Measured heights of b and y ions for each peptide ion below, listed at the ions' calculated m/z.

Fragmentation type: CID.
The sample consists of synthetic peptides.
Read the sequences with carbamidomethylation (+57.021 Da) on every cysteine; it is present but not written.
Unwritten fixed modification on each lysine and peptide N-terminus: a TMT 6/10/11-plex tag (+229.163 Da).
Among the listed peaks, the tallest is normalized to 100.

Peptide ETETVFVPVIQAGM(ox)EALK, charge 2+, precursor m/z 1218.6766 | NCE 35
1035.556 : 100.0 <b7> | 1401.797 : 72.1 <y11> | 936.488 : 63.9 <b6> | 789.419 : 31.2 <b5> | 690.351 : 13.1 <b4>
1647.934 : 11.5 <y13> | 1500.866 : 9.8 <y12> | 589.303 : 8.2 <b3> | 1092.592 : 6.6 <y8> | 964.534 : 4.9 <y7>
1344.761 : 4.9 <b10> | 376.276 : 3.3 <y1> | 489.360 : 3.3 <y2> | 560.397 : 3.3 <y3> | 689.440 : 3.3 <y4>
893.496 : 3.3 <y6> | 1231.677 : 3.3 <b9> | 1472.820 : 3.3 <b11> | 1205.676 : 1.6 <y9> | 1543.857 : 1.6 <b12>
1747.003 : 1.6 <y14> | 1747.914 : 1.6 <b14> | 1848.050 : 1.6 <y15>

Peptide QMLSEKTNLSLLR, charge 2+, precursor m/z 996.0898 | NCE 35
1389.826 : 100.0 <y10> | 1173.752 : 93.0 <y8> | 909.034 : 92.0 <b12^2+> | 852.492 : 77.0 <b11^2+> | 818.428 : 71.0 <b5>
795.950 : 69.0 <b10^2+> | 489.269 : 65.0 <b2> | 1817.061 : 57.0 <b12> | 1633.951 : 56.0 <y12> | 358.229 : 54.0 <b1>
1502.910 : 54.0 <y11> | 602.353 : 52.0 <b3> | 817.479 : 49.0 <y12^2+> | 751.959 : 48.0 <y11^2+> | 1390.776 : 47.0 <b8>
1503.860 : 46.0 <b9> | 816.494 : 44.0 <y7> | 695.417 : 42.0 <y10^2+> | 1302.794 : 31.0 <y9> | 1175.686 : 30.0 <b6>
587.379 : 26.0 <y8^2+> | 488.319 : 25.0 <y4> | 689.385 : 25.0 <b4> | 715.446 : 20.0 <y6> | 601.403 : 17.0 <y5>
1276.734 : 14.0 <b7> | 1590.893 : 12.0 <b10> | 1703.977 : 11.0 <b11> | 638.870 : 8.0 <b7^2+> | 401.287 : 6.0 <y3>
588.347 : 6.0 <b6^2+> | 651.901 : 3.0 <y9^2+> | 288.203 : 1.0 <y2>

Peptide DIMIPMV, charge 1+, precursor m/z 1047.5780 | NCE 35
702.406 : 100.0 <b4> | 589.322 : 50.0 <b3> | 458.281 : 10.0 <b2> | 930.499 : 10.0 <b6> | 345.197 : 5.0 <b1>
703.388 : 3.0 <y6> | 799.459 : 2.0 <b5>

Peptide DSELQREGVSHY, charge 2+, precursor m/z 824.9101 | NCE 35
734.373 : 100.0 <b11^2+> | 1304.623 : 54.0 <y11> | 345.197 : 43.0 <b1> | 674.356 : 39.0 <b4> | 1088.548 : 38.0 <y9>
561.272 : 32.0 <b3> | 691.305 : 32.0 <y6> | 802.414 : 30.0 <b5> | 562.262 : 23.0 <y5> | 665.844 : 21.0 <b10^2+>
1243.648 : 21.0 <b9> | 1087.558 : 18.0 <b7> | 958.516 : 16.0 <b6> | 622.328 : 15.0 <b9^2+> | 1330.680 : 14.0 <b10>
406.172 : 13.0 <y3> | 847.406 : 13.0 <y7> | 319.140 : 10.0 <y2> | 652.815 : 10.0 <y11^2+> | 975.464 : 10.0 <y8>
432.229 : 9.0 <b2> | 572.793 : 9.0 <b8^2+> | 544.283 : 7.0 <b7^2+> | 1217.591 : 7.0 <y10> | 346.156 : 6.0 <y6^2+>
609.299 : 6.0 <y10^2+> | 544.778 : 5.0 <y9^2+> | 1144.580 : 4.0 <b8> | 479.761 : 3.0 <b6^2+> | 505.241 : 2.0 <y4>

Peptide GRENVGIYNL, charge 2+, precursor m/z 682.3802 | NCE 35
616.833 : 100.0 <b9^2+> | 559.811 : 26.0 <b8^2+> | 478.280 : 13.0 <b7^2+> | 955.552 : 11.0 <b7> | 1118.616 : 7.0 <b8>
421.738 : 6.0 <b6^2+> | 572.335 : 4.0 <b3> | 785.447 : 3.0 <b5> | 842.468 : 3.0 <b6> | 409.208 : 2.0 <y3>
443.293 : 2.0 <b2> | 246.145 : 1.0 <y2> | 393.227 : 1.0 <b5^2+>